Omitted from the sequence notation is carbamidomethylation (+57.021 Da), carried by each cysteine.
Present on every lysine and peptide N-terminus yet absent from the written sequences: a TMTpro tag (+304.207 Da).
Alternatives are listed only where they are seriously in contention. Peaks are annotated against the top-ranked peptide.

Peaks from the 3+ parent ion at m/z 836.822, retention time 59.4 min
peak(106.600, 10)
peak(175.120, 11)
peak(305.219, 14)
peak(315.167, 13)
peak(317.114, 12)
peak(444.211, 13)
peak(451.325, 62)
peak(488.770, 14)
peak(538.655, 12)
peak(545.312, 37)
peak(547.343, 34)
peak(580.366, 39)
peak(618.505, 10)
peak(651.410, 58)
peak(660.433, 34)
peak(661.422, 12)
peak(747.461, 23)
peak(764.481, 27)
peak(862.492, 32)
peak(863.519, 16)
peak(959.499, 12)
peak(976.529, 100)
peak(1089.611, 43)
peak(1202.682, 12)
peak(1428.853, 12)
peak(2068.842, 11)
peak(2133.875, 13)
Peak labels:
315.17: int(ISGG)
451.33: y1
547.34: b2
580.37: y2
651.41: y3
660.43: b3
747.46: b4
764.48: y4
862.49: b5
959.50: b6-17
976.53: b6
1089.61: b7
1202.68: b8
Proposed sequence: LELSDNIISGGLEVLAEK
Reliability: confident
Also possible: n/a
Calculated monoisotopic mass: 2507.4344 Da; Cleavages seen: 11 of 17; Species: Mus musculus

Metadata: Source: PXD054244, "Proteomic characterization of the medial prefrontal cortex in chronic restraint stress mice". Sample: Mus musculus. Digestion: trypsin. The mass spectrometer was Orbitrap Fusion Lumos.